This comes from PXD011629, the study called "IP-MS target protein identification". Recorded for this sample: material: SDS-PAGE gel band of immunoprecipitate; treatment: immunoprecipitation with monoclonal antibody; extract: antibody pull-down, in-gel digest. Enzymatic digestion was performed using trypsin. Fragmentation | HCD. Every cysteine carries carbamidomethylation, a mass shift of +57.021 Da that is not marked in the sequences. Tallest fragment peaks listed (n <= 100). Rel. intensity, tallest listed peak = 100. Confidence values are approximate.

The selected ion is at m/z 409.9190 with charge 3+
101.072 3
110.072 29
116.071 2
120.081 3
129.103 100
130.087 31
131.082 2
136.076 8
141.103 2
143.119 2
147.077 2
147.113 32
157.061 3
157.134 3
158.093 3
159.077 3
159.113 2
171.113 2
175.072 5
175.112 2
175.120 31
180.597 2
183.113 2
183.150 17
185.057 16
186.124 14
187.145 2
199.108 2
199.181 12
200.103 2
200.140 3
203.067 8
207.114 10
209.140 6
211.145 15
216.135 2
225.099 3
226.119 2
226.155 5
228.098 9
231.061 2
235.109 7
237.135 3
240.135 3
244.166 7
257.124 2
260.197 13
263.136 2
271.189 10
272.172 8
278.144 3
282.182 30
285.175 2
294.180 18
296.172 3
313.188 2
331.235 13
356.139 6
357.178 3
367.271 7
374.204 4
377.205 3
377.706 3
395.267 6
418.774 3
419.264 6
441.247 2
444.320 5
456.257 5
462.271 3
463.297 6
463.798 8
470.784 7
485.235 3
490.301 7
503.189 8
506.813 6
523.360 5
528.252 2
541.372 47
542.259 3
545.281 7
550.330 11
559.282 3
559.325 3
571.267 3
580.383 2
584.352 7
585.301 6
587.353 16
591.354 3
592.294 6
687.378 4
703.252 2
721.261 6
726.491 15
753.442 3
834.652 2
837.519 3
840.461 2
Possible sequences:
1. KSSAQGKPLALK (firm)
Calculated mass: 1226.7347 Da
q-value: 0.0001
Observed mass: 1226.735 Da
Order not shown by the fragments: none
Peak annotations: {"imm(Q)": 101.07, "y1-H2O": 129.10, "y1-NH3": 130.09, "y1": 147.11, "b2-NH3": 199.11, "b2": 216.14, "AQG internal": 257.12, "y2": 260.20, "y5²⁺": 271.19, "PLA internal": 282.18, "y3": 331.24, "b4-NH3": 357.18, "b4": 374.20, "PLAL internal": 395.27, "y8-NH3²⁺": 419.26, "y4": 444.32, "y9²⁺": 463.30, "b5-NH3": 485.24, "y10²⁺": 506.81, "y5": 541.37, "b6-NH3": 542.26, "y11²⁺": 550.33, "b6": 559.28, "b7": 687.38, "y7": 726.49, "y8-NH3": 837.52}